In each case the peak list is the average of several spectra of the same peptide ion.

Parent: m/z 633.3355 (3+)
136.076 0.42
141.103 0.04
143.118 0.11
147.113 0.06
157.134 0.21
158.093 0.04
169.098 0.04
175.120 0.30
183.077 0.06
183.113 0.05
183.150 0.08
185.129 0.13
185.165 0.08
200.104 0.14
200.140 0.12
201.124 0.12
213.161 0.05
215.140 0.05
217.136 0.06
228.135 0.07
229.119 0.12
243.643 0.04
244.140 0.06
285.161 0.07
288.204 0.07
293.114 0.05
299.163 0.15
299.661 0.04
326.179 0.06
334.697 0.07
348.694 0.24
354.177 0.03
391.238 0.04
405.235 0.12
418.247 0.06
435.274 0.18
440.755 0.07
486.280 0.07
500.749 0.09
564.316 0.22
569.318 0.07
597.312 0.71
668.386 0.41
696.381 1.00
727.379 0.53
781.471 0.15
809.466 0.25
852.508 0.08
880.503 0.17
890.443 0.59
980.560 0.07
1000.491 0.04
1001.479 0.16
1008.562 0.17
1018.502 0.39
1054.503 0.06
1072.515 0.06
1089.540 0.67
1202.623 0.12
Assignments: 175.120 (y1+) | 288.204 (y2+) | 435.274 (y3+) | 564.316 (y4+) | 727.379 (y5+) | 890.443 (y6+) | 1018.502 (y7+) | 1089.540 (y8+) | 1202.623 (y9+) | 244.140 (b2+) | 597.312 (b6+) | 299.163 (b6++) | 696.381 (b7+) | 348.694 (b7++) | 809.466 (b8+) | 405.235 (b8++) | 880.503 (b9+) | 440.755 (b9++) | 1008.562 (b10+) | 158.093 (y1-NH3+) | 418.247 (y3-NH3+) | 1000.491 (y7-H2O+) | 1001.479 (y7-NH3+) | 500.749 (y7-H2O++) | 1072.515 (y8-NH3+) | 569.318 (a6+) | 668.386 (a7+) | 781.471 (a8+) | 852.508 (a9+) | 980.560 (a10+) | 141.103 (int(PA-CO)) | 157.134 (int(IA-CO)) | 169.098 (int(PA)) | 185.129 (int(IA)) | 185.165 (int(VI-CO)) | 200.104 (int(AQ)) | 200.140 (int(QV-CO)) | 213.161 (int(VI)) | 228.135 (int(QV)) | 285.161 (int(GQV)) | 293.114 (int(YE)) | 354.177 (int(PAGQ)) | 136.076 (imm. Y) | 299.661 (b6++ isotope)
Leading candidate: SRPAGQVIAQYYEFLR
Confidence: 99%
Bond coverage: 11 of 15
Residues the ladder does not order: S1-R2, P3-Q6

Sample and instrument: Organism(s): Escherichia coli. Fragmented using HCD.